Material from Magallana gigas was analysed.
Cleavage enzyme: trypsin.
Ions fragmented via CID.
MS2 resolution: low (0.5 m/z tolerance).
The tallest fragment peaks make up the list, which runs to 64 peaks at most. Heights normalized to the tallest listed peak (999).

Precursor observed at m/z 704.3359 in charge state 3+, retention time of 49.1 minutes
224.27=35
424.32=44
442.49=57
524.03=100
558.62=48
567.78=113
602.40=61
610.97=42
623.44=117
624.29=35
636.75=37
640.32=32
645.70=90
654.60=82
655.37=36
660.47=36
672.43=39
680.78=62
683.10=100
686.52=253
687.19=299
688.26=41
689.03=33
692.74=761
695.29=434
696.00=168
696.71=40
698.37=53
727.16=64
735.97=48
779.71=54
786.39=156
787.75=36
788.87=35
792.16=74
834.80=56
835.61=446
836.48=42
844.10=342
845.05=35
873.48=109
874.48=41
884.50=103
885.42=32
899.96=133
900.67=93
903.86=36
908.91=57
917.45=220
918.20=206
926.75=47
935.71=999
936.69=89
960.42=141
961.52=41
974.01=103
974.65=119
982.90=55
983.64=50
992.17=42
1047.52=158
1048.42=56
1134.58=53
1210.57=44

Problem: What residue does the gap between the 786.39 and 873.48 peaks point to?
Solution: The distance between the peaks is 87.09, which fits the residue mass of serine (S), 87.03.

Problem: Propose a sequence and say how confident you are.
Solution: QLAESSREYSSSYSEFIK (0.99)

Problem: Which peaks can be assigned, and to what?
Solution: 424.32 b(4)-18; 524.03 b(9)-18^2+ or y(9)^2+; 623.44 y(5); 624.29 y(5) isotope; 654.60 b(12)-18^2+; 786.39 y(6); 835.61 y(14)^2+; 844.10 b(15)-18^2+; 873.48 y(7); 874.48 y(7) isotope; 884.50 b(8)-17; 885.42 b(8)-17 isotope; 899.96 y(15)^2+; 917.45 b(16)-18^2+; 935.71 y(16)^2+; 960.42 y(8); 961.52 y(8) isotope; 974.01 b(17)-18^2+; 992.17 y(17)^2+; 1047.52 y(9); 1048.42 y(9) isotope; 1134.58 b(10)-17; 1210.57 y(10)